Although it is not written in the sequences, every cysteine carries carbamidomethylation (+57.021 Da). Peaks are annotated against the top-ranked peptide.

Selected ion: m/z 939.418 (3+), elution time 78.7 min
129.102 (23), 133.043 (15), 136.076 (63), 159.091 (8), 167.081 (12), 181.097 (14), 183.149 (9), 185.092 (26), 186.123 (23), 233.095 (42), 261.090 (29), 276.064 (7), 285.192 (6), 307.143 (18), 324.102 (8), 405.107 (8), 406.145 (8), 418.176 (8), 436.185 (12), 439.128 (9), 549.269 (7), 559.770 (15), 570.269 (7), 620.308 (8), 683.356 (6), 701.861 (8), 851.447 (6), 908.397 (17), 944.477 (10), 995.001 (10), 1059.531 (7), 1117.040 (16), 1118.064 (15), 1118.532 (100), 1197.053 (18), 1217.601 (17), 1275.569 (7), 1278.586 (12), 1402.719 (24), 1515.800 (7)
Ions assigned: 307.143: y2, 436.185: y3, 549.269: y4, 620.308: y5, 908.397: y7, 1118.532: y9, 559.770: y9++, 1217.601: y10, 1402.719: y12, 701.861: y12++, 1515.800: y13, 851.447: y14++, 944.477: y16++, 995.001: y17++, 1059.531: y18++, 1117.040: y19++, 1197.053: y20++, 1278.586: y21++, 261.090: b2, 129.102: y1-H2O, 418.176: y3-H2O, 406.145: b3-H2O, 233.095: a2, 186.123: int. GK, 276.064: int. CD, 285.192: int. GKV, 324.102: int. YC, 405.107: int. CDE, 439.128: int. YCD, 570.269: int. PICQA, 683.356: int. PICQAI, 133.043: immonium C(cam), 136.076: immonium Y, 159.091: immonium W
Rank 1: EMYCDETGEWIGKVPICQAIECK [secure, 99%]
Modifications: only the fixed ones
Calculated mass: 2815.2325 Da
Cleavages seen: 16 of 22
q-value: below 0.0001
Source protein: Sushi domain-containing protein (A0A8C4NNZ1)
Taxon: Dicentrarchus labrax
Measured neutral mass: 2815.232 Da
Residues whose order the peaks leave open: E1-M2, G8-E9, G12-K13, P15-I16, C17-Q18, C22-K23

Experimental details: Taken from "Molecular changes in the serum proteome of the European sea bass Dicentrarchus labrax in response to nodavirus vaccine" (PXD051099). The analysed material came from Dicentrarchus labrax. Conditions of this sample: material: blood serum. The peptides result from digestion with trypsin. Data acquired on Orbitrap Exploris 480.